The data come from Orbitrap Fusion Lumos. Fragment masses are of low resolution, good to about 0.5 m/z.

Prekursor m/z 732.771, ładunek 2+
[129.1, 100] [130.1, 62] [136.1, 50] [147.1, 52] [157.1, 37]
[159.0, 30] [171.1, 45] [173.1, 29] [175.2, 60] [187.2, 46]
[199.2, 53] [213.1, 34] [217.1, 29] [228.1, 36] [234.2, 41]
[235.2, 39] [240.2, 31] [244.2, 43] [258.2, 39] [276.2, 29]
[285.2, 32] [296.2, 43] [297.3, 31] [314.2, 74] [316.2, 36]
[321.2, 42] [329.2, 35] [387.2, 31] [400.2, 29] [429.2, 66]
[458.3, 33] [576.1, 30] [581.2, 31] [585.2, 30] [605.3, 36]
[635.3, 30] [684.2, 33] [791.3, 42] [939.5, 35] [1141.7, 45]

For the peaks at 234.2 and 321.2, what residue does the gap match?
The gap is 87.0, which matches serine (S), residue mass 87.0.

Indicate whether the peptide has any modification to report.
Yes, specifically phosphorylation on S1.

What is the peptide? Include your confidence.
S[+79.9663]EDDFADFHSSK
Conf.: 0.99
Close rivals: none

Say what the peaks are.
y1-H2O (129.1), y1 (147.1), b2-H3PO4 (199.2), y2-NH3 (217.1), y2 (234.2), b3-H3PO4 (314.2), y3 (321.2), b4-H3PO4 (429.2), y4 (458.3), y10^2 (585.2), y5 (605.3), parent-H3PO4^2 (684.2), y7 (791.3)

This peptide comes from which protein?
Synergin gamma (Synrg, Q5SV85), residues 764 to 775.